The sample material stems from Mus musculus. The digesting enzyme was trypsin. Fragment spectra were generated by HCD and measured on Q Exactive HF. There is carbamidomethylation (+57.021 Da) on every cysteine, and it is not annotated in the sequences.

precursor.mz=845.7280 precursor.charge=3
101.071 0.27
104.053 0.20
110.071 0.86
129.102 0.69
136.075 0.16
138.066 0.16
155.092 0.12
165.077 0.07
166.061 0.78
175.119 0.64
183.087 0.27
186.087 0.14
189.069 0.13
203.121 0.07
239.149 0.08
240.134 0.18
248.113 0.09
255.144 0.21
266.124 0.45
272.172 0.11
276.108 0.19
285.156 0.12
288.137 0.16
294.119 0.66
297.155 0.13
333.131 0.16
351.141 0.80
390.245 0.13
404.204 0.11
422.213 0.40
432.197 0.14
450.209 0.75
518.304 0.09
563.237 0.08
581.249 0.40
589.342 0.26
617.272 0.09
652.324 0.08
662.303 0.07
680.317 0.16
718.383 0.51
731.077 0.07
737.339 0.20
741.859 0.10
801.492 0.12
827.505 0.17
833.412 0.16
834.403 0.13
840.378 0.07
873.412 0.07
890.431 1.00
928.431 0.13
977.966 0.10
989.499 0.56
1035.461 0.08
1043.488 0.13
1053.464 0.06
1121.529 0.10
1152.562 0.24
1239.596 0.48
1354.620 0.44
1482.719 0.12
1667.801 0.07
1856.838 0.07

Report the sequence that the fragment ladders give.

The precursor has m/z 845.7280 and charge 3+, which gives a neutral mass of 2534.162 Da.

y series, C-terminal residue first, counted from water plus a proton (19.018):
y1 175.119: +156.101 = R
y3 390.245: +215.126 = a mass that would fit K + S
y4 518.304: +128.059 = Q
y5 589.342: +71.038 = A
y6 718.383: +129.041 = E
y7 833.412: +115.029 = D
y8 890.431: +57.019 = G
y9 989.499: +99.068 = V
y10 1152.562: +163.063 = Y
y11 1239.596: +87.034 = S
y12 1354.620: +115.024 = D
y13 1482.719: +128.099 = K
y15 1667.801: +185.082 = a mass that would fit A + N, or G + Q
Difference between MH+ and the last y ion: 867.37 = a gap of unknown composition

b series, reading in from the N-terminus, initial value a proton (1.007):
b1 166.061: +165.054 = H with the terminal +27.99
b2 294.119: +128.058 = Q
b3 351.141: +57.022 = G
b4 450.209: +99.068 = V
b5 581.249: +131.040 = M
b6 680.317: +99.068 = V
b7 737.339: +57.022 = G
b? 1053.464: +316.125 = a mass that would fit C(+57.02) + R

Between the cleavages of b 737.339 and y 1667.801, by the precursor mass: 131.04 = M

From these steps alone: [Formyl]-HQGVMVGM(185.082 Da)KDSYVGDEAQ(215.126 Da)R.

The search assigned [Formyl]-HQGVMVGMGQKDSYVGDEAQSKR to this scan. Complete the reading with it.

Gap 185.082 -> GQ (185.080)
Gap 215.126 -> SK (215.127)
The whole peptide comes to 2534.164 Da, against 2534.162 measured.

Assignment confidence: 0.90
Interpreted peaks:
101.071	immonium Q
104.053	immonium M
110.071	immonium H
136.075	immonium Y
138.066	a1
166.061	b1
175.119	y1
186.087	internal QG
189.069	internal GM
266.124	a2
276.108	b2-H2O
285.156	internal QGV
288.137	internal GVM
294.119	b2
333.131	b3-H2O
351.141	b3
390.245	y3
422.213	a4
432.197	b4-H2O
450.209	b4
518.304	y4
563.237	b5-H2O
581.249	b5
589.342	y5
652.324	a6
662.303	b6-H2O
680.317	b6
718.383	y6
737.339	b7
741.859	y13²⁺
833.412	y7
834.403	y15²⁺
873.412	y8-NH3
890.431	y8
928.431	y17²⁺
977.966	y18²⁺
989.499	y9
1043.488	y19²⁺
1053.464	b10
1121.529	y21²⁺
1152.562	y10
1239.596	y11
1354.620	y12
1482.719	y13
1667.801	y15